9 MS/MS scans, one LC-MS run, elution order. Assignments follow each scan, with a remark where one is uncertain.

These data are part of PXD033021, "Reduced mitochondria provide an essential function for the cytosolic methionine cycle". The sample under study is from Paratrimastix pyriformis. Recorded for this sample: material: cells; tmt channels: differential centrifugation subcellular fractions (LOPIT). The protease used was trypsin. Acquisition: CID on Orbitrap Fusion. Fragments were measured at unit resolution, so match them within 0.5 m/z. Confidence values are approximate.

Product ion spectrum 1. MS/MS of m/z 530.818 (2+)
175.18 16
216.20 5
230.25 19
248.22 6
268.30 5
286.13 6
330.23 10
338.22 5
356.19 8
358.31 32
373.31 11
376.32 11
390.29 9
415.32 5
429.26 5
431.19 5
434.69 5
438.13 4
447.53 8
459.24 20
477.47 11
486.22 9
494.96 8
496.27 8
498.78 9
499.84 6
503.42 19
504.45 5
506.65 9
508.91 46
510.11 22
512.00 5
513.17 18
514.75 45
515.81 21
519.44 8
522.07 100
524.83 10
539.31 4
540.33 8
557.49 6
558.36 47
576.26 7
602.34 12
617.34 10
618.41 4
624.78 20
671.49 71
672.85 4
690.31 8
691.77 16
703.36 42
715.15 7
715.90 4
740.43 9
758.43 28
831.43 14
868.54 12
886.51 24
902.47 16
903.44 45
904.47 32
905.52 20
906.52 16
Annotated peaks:
m/z 175.18: y1+
m/z 286.13: y2-NH3+
m/z 330.23: a1+
m/z 358.31: b1+
m/z 390.29: y3+
m/z 459.24: b2+
m/z 503.42: y4+
m/z 504.45: y4+ isotope
m/z 522.07: precursor-H2O++
m/z 540.33: b3-H2O+
m/z 558.36: b3+
m/z 602.34: y5+
m/z 671.49: b4+
m/z 703.36: y6+
m/z 740.43: b5-H2O+
m/z 758.43: b5+
m/z 868.54: b6-H2O+
m/z 886.51: b6+
Shortlist: {"[TMT6plex]-QTVLSQR": 0.95}
Protein match: Flagellar-associated protein (PAPYR_5659, A0ABQ8ULV6) | Position in protein: 633-639 | Organism: Paratrimastix pyriformis | Order not shown by the fragments: none

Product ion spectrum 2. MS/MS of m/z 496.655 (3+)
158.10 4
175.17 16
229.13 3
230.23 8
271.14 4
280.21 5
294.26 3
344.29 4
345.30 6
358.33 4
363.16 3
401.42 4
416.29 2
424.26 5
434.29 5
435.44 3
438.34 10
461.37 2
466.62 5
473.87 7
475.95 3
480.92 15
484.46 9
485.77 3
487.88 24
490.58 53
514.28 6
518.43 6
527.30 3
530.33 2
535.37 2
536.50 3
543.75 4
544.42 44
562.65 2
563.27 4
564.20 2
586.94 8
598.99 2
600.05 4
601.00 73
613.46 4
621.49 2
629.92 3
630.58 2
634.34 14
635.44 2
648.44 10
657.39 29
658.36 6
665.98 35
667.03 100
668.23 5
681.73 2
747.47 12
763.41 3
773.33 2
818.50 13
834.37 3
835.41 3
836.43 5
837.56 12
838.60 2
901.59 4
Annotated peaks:
m/z 175.17: y1+
m/z 438.34: b3++
m/z 487.88: b4++
m/z 490.58: precursor-H2O+++
m/z 514.28: y4+
m/z 544.42: b5++
m/z 601.00: b6++
m/z 613.46: y5+
m/z 648.44: b7-H2O++
m/z 657.39: b7++
m/z 773.33: y6+
m/z 901.59: y7+
Shortlist: {"[TMT6plex]-K[TMT6plex]QC[Carbamidomethyl]VLLLR": 0.98}
Protein match: 26S proteasome non-ATPase regulatory subunit 2 (PAPYR_8540, A0ABQ8UAF9) | Position in protein: 88-95 | Organism: Paratrimastix pyriformis | Order not shown by the fragments: none

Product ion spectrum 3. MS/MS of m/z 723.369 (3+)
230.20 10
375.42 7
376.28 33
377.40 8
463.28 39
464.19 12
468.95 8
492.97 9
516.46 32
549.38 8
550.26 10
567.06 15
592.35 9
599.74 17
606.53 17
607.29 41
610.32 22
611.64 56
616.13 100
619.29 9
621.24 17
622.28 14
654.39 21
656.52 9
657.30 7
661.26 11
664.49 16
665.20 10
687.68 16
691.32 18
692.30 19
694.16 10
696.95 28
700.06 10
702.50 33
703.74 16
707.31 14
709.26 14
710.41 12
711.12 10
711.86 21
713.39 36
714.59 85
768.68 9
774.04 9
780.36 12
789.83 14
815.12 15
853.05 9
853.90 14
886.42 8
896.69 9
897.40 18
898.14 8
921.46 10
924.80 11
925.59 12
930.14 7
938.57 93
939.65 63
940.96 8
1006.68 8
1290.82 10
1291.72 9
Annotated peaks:
m/z 376.28: y1+
m/z 377.40: y1+ isotope
m/z 463.28: y2+
m/z 464.19: y2+ isotope
m/z 567.06: b10++
m/z 592.35: y3-H2O+
m/z 610.32: y3+
m/z 616.13: y9++
m/z 619.29: b5-H2O+
m/z 707.31: y4-H2O+
m/z 713.39: b13-H2O++
m/z 780.36: b14++
m/z 815.12: y13++
m/z 853.90: b15++
m/z 897.40: b16++
m/z 921.46: y6-H2O+ or b8-NH3+
m/z 938.57: b8+
Shortlist: {"[Acetyl]-MQTHPETAPPPTIDFSK[TMT6plex]": 0.80}

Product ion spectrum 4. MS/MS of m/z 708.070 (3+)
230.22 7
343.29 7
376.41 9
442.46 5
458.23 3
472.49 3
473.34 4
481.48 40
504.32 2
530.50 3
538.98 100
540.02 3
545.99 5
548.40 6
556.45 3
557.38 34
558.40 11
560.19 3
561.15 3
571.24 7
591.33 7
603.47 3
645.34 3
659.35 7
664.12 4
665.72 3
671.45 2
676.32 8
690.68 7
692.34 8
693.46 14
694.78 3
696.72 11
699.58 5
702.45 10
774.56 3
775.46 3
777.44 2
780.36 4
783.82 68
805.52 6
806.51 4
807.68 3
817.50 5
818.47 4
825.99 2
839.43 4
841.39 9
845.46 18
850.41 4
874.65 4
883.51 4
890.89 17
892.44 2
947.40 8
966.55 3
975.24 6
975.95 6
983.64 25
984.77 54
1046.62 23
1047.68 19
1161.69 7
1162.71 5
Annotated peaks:
m/z 343.29: b1+
m/z 376.41: y1+
m/z 442.46: b2+
m/z 481.48: y6++
m/z 504.32: y2+
m/z 538.98: y7++
m/z 557.38: b3+
m/z 558.40: b3+ isotope
m/z 591.33: y3+
m/z 659.35: b9++
m/z 692.34: y4+
m/z 702.45: precursor-H2O+++
m/z 783.82: y11++
m/z 805.52: y5+
m/z 806.51: y5+ isotope
m/z 817.50: b5+
m/z 841.39: y12++
m/z 890.89: y13++
m/z 1046.62: b7+
m/z 1047.68: b7+ isotope
m/z 1161.69: b8+
m/z 1162.71: b8+ isotope
Shortlist: {"[TMT6plex]-LVDFLNDDRLTSQK[TMT6plex]": 0.98}
Protein match: Pre-mRNA-splicing factor SYF1 (PAPYR_5977, A0ABQ8ULS6) | Position in protein: 184-197 | Organism: Paratrimastix pyriformis | Order not shown by the fragments: F4-L5, N6-D7

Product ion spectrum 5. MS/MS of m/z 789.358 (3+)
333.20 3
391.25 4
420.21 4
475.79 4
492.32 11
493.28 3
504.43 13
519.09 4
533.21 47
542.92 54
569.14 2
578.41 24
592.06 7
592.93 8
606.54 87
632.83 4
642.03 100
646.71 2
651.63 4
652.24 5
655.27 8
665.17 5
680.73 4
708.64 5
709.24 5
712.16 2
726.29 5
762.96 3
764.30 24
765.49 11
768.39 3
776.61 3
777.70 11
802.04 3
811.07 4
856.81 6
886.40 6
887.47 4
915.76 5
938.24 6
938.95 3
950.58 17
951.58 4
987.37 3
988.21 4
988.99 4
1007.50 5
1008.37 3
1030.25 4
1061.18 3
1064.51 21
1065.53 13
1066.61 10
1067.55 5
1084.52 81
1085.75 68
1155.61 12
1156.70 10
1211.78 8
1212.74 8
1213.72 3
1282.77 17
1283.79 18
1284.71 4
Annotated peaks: no assignments
Shortlist: unknown

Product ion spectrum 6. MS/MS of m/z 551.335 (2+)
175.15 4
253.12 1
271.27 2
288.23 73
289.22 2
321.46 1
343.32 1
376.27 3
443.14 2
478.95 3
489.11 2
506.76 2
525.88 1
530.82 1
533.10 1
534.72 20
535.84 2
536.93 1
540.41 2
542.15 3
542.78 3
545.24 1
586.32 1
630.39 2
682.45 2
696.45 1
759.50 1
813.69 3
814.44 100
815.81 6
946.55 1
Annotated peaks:
m/z 175.15: y1+
m/z 271.27: y2-NH3+
m/z 288.23: y2+
m/z 343.32: b1+
m/z 814.44: b5+
Shortlist: {"[TMT6plex]-LGWLDIR": 0.55}

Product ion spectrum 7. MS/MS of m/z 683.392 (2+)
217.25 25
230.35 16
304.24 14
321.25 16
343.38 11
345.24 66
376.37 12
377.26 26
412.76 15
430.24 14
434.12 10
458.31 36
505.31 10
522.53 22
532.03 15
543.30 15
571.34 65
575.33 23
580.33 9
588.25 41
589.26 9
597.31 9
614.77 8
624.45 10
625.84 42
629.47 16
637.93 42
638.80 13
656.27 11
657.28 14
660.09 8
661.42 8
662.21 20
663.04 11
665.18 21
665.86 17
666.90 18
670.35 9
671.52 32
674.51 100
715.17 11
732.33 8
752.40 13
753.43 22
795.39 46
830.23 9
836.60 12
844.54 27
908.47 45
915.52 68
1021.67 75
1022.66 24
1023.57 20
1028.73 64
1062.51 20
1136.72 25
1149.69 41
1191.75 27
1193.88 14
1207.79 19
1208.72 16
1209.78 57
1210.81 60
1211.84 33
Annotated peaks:
m/z 345.24: b1+
m/z 430.24: a2+
m/z 458.31: b2+
m/z 505.31: y4-NH3+
m/z 571.34: b3+
m/z 674.51: precursor-H2O++
m/z 795.39: y6+
m/z 844.54: b5+
m/z 908.47: y7+
m/z 915.52: b6+
m/z 1021.67: y8+
m/z 1022.66: y8+ isotope
m/z 1028.73: b7+
m/z 1191.75: b8+
Shortlist: {"[TMT6plex]-DLLLC[Carbamidomethyl]ALYR": 0.98}
Protein match: Glucokinase regulatory protein (PAPYR_9112, A0ABQ8UCW1) | Position in protein: 663-671 | Organism: Paratrimastix pyriformis | Order not shown by the fragments: L4-C5

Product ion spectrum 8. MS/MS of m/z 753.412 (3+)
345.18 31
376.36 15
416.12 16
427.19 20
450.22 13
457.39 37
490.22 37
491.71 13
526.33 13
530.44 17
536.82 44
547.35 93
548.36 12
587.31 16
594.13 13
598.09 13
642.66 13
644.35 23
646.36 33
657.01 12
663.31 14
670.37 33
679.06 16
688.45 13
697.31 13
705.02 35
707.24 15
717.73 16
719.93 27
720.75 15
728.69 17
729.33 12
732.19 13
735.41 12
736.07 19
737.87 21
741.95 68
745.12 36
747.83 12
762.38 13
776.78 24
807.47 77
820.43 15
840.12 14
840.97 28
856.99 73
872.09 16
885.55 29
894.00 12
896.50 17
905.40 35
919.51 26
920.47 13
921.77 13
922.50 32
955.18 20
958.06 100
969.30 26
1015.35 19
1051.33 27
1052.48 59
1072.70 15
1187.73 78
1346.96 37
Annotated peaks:
m/z 345.18: b1+
m/z 416.12: b2+
m/z 450.22: y3+
m/z 457.39: b6++
m/z 644.35: b4+
m/z 670.37: b10++
m/z 707.24: y5+
m/z 719.93: b11++
m/z 776.78: b12++
m/z 820.43: y6+
m/z 840.97: b13++
m/z 885.55: a6+
m/z 905.40: b14++
m/z 919.51: y7+
m/z 920.47: y7+ isotope
m/z 922.50: y15++
m/z 969.30: b15++
Shortlist: {"[TMT6plex]-DAPMLRPISEVLQEQFR": 0.70}

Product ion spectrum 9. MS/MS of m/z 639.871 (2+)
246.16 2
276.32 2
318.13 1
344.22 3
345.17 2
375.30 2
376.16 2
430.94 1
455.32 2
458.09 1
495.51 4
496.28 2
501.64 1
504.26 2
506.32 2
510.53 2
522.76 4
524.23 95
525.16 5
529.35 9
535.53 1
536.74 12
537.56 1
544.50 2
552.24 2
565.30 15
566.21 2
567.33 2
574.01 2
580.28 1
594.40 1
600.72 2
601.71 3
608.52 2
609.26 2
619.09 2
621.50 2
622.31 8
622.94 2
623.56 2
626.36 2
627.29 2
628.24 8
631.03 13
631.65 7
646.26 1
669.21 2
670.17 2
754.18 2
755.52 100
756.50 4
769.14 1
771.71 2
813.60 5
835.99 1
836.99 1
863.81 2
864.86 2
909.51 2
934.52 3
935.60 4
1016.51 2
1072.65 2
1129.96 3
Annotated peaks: no assignments
Shortlist: unassigned